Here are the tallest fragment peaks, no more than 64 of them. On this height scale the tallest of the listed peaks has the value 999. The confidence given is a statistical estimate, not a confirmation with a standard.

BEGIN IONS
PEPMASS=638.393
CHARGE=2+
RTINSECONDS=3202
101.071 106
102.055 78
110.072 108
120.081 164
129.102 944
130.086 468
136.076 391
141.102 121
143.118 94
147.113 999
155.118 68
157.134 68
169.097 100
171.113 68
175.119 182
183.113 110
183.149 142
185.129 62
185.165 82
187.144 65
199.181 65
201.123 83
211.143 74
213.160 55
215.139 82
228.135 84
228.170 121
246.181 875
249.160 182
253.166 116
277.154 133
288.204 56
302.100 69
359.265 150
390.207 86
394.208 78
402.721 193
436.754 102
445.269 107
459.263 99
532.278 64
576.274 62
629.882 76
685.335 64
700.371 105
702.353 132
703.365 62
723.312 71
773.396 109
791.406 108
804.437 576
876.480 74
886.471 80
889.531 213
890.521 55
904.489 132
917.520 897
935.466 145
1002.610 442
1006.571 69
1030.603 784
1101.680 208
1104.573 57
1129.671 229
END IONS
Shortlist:
* LRSYINGLIVK (90%)
Calculated monoisotopic mass: 1274.7711 Da
Bonds covered: 4 of 10
Protein match: ATP-dependent Clp protease proteolytic subunit 2 (clpP2, O30612)
Residues: 145-155
Species: Myxococcus xanthus
Residues whose order the peaks leave open: L1-G7
Peak identities: y(1) 147.113, y(2) 246.181, y(3) 359.265, b(7) 804.437, b(7)(2+) 402.721, b(8) 917.520, b(8)(2+) 459.263, b(9) 1030.603, b(10) 1129.671, y(1)-18 129.102, y(1)-17 130.086, y(2)-18 228.170, b(2)-17 253.166, b(7)-17(2+) 394.208, a(8) 889.531, a(9) 1002.610, a(10) 1101.680, precursor-17(2+) 629.882, int GL-28 143.118, int GL 171.113, int IV-28 185.165, int IV 213.160, int IN 228.135, int YI-28 249.160, int YI 277.154, Imm-Y 136.076

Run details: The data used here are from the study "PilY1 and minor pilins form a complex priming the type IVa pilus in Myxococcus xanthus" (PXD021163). Biological source: Myxococcus xanthus DK 1622. Digestion was done with trypsin. The instrument used was Q Exactive.